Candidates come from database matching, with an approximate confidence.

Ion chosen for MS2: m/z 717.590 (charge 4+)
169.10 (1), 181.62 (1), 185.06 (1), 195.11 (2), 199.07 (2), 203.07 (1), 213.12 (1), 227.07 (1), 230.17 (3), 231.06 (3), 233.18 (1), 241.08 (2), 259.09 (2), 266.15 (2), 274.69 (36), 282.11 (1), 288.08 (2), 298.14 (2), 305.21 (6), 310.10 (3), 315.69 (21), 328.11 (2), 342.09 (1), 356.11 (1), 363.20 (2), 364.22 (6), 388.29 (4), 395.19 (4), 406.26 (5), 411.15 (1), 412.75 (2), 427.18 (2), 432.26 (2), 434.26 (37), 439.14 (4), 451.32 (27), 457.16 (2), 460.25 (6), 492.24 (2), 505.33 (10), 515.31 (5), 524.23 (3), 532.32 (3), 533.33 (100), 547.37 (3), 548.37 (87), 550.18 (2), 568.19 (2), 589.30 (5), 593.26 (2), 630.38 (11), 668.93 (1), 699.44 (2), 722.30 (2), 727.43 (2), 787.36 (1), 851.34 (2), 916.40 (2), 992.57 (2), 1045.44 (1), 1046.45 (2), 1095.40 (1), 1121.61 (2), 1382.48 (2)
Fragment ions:
mz,ion
451.32,y1 +K(+304.21)
548.37,y2 +P
274.69,y2(2+)
434.26,b1 +(+304.21)-E
533.33,b2 +V
630.38,b3 +P
727.43,b4 +P
992.57,b7 +PPA
1121.61,b8 +E
515.31,b2-18
406.26,a1
505.33,a2
699.44,a4
169.10,int PA
195.11,int PP
203.07,int DD-28
231.06,int DD
241.08,int EE-18
259.09,int EE
266.15,int PPA
288.08,int DDG
298.14,int PAE
363.20,int PPPA
395.19,int PPAE
427.18,int PAEE
460.25,int PPPPA
492.24,int PPPAE
524.23,int PPAEE
589.30,int PPPPAE
305.21,whole tag
Leading candidate: (+304.21)-EVPPPPAEES(+79.97)EEEDDDGLPK(+304.21) 0.90
PTMs: a TMTpro tag on the N-terminus, phosphorylation on S10 and a TMTpro tag on K20 | Cleavages seen: 8 of 19 | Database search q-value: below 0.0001 | From protein: Anthrax toxin receptor 1 (ANTXR1, Q9H6X2) | Taxon: Homo sapiens

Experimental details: The sample comes from Homo sapiens. Urea lysis, reduction/alkylation, LysC/trypsin digestion, TMT16 labelling, pooling, Fe-NTA phosphopeptide enrichment, StageTip desalting; hrMS2 on Orbitrap Eclipse (flow-through fractionated by basic reverse phase for RTS-SPS-MS3). Sample conditions: strain: RPE1; material: cells; tmt mix: wild type and Cdh1 mutant, barasertib and untreated. Proteins were digested with trypsin. How were the spectra acquired? On Orbitrap Eclipse, using HCD.